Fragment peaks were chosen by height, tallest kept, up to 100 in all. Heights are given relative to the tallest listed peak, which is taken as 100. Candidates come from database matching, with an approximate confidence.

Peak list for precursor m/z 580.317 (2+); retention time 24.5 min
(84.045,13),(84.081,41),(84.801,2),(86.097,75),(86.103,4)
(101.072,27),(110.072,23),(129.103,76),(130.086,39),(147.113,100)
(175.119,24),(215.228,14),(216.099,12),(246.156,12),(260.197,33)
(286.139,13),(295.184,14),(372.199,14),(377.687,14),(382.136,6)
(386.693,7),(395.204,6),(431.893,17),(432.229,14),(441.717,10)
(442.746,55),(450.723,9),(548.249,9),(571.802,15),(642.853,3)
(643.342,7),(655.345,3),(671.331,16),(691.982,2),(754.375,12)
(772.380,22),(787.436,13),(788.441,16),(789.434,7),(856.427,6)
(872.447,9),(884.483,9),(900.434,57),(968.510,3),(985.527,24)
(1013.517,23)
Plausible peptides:
1) SQRPCVTQIK: 99%
Modified residues: none
Calculated mass: 1158.6179 Da
Matched intensity: 71%
Bond coverage: 6 of 9
From protein: Krueppel-like factor 5 (Klf5, Q9Z0Z7)
Observed mass: 1158.619 Da
Residues the ladder does not order: S1-Q2, P4-V6
Labelled peaks: 84.045 (Q-NH3 immonium), 84.081 (K-NH3 immonium), 86.097 (L/I immonium), 101.072 (Q immonium), 129.103 (y1-H2O), 130.086 (y1-NH3), 147.113 (y1), 216.099 (b2), 260.197 (y2), 372.199 (b3), 377.687 (b7-H2O++), 386.693 (b7++), 441.717 (b8-H2O++), 450.723 (b8++), 571.802 (precursor-NH3++), 671.331 (b6), 754.375 (b7-H2O), 772.380 (b7), 788.441 (y7), 872.447 (a8), 900.434 (b8), 985.527 (a9), 1013.517 (b9)

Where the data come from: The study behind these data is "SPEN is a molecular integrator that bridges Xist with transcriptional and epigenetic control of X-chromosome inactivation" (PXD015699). The sample comes from Mus musculus. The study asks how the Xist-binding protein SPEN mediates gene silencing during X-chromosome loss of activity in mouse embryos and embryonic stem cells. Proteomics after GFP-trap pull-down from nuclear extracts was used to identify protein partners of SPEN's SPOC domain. Experimental condition: material: nuclear extract; extract: GFP-trap immunoprecipitate. Peptides were produced with trypsin as the protease. Instrument: Q Exactive HF-X (fragmentation by HCD).